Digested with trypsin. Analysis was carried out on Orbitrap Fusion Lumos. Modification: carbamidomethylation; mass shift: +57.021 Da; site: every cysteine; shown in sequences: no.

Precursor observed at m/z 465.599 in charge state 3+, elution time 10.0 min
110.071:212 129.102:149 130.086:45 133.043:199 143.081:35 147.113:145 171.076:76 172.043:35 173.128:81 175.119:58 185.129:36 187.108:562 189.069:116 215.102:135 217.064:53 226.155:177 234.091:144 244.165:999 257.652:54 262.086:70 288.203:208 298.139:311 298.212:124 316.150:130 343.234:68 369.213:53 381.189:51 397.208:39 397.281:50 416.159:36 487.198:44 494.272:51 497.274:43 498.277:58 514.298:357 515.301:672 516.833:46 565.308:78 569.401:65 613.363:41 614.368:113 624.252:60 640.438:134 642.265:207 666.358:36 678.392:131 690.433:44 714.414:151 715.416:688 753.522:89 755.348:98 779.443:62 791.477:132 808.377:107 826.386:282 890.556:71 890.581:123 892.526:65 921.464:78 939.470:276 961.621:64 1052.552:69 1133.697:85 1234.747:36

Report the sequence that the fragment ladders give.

Precursor neutral mass is 1393.775 Da (m/z 465.599, charge state 3+).

y-ion ladder, read starting at the C-terminus, from H2O plus a proton (19.018):
y1 147.113: +128.095 = K
y2 244.165: +97.052 = P
y3 343.234: +99.069 = V
y5 569.401: +226.167 = tentatively L/I + L/I
y6 640.438: +71.037 = A
y7 753.522: +113.084 = L/I
y8 890.581: +137.059 = H
y9 961.621: +71.040 = A
y11 1133.697: +172.076 = a mass that would fit A + T
y12 1234.747: +101.050 = T
Subtracting the last y ion from MH+: 160.04 = C(+57.02)

Starting from a proton (1.007), the b series reads from the N-terminus:
b2 262.086: +261.079 = a mass that would fit C(+57.02) + T, or M(+15.99) + N
b(n) 642.265: +380.179 = residues not identified by this step
b(n) 755.348: +113.083 = L/I
b(n) 826.386: +71.038 = A
b(n) 939.470: +113.084 = L/I
b(n) 1052.552: +113.082 = L/I
Between the last b ion and the whole peptide (MH+ - H2O): 324.22 = residues not identified by this step

Reading, N- to C-terminus: CT<172.076>AHLALLVPK (unresolved stretches are given as masses). Mass does not tell L from I, so L stands for either.

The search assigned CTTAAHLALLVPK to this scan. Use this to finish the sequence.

172.076: TA, 172.085 by calculation
The whole peptide comes to 1393.775 Da, against 1393.775 measured.

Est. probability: 99%
Peak identities:
ion	m/z
y1	147.11
y2	244.17
y3	343.23
y5	569.40
y6	640.44
y7	753.52
y8	890.58
y9	961.62
y10++	516.83
y11	1133.70
y12	1234.75
b2	262.09
b6	642.27
b7	755.35
b8	826.39
b9	939.47
b10	1052.55
y1-H2O	129.10
y1-NH3	130.09
y2-H2O	226.16
b4-H2O	416.16
b5-H2O	487.20
b6-H2O	624.25
b8-H2O	808.38
b9-H2O	921.46
a1	133.04
a2	234.09
internal AA	143.08
internal LA	185.13
internal LAL	298.21
internal TAAH	381.19
internal ALLV	397.28
imm. H	110.07